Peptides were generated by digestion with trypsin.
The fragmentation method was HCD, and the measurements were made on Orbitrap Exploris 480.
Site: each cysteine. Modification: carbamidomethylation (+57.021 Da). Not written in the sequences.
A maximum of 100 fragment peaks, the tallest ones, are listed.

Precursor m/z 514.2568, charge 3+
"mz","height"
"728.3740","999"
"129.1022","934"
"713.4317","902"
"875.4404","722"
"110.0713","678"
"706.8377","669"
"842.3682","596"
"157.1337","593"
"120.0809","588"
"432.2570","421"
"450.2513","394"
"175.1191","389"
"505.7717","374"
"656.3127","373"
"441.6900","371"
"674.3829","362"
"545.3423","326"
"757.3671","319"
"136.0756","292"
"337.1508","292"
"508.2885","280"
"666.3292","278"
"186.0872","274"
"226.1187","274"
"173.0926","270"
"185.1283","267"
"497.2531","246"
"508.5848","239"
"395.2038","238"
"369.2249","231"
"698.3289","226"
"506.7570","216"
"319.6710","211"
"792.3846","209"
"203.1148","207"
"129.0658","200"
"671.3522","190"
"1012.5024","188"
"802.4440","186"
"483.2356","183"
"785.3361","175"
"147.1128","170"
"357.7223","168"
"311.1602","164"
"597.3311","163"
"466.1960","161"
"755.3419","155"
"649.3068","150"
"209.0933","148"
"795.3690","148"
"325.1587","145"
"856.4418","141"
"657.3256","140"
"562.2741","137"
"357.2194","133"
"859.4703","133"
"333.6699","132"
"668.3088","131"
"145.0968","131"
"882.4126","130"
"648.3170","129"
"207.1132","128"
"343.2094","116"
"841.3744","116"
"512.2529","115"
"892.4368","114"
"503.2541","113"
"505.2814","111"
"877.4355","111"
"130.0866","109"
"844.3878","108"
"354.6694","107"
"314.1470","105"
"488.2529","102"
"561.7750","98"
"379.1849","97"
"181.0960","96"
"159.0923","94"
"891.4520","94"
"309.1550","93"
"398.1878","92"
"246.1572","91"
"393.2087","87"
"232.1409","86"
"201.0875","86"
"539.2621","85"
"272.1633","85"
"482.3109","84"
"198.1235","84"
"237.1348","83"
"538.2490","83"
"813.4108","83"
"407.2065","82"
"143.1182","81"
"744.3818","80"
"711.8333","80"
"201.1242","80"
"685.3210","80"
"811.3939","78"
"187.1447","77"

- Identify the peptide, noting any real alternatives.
  KTGNQHFGYLYGR - 0.90

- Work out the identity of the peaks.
  175.1191 = y1+ +R, 232.1409 = y2+ +G, 395.2038 = y3+ +Y, 508.2885 = y4+ +L, 671.3522 = y5+ +Y, 728.3740 = y6+ +G, 875.4404 = y7+ +F, 1012.5024 = y8+ +H, 506.7570 = y8++, 656.3127 = y11++ +GNQ, 706.8377 = y12++ +T, 666.3292 = b6+, 333.6699 = b6++, 407.2065 = b7++ +F, 562.2741 = y9-NH3++, 698.3289 = y12-NH3++, 648.3170 = b6-H2O+, 649.3068 = b6-NH3+, 325.1587 = b6-NH3++, 508.5848 = p-NH3+++, 110.0713 = immonium H, 120.0809 = immonium F, 136.0756 = immonium Y
Probable co-eluting peptide: TAVCDIPPR, 2+, precursor 514.76. Ions: 173.0926 = b2+, 272.1633 = b3+, 369.2249 = y3+, 482.3109 = y4+, 757.3671 = y6+, 856.4418 = y7+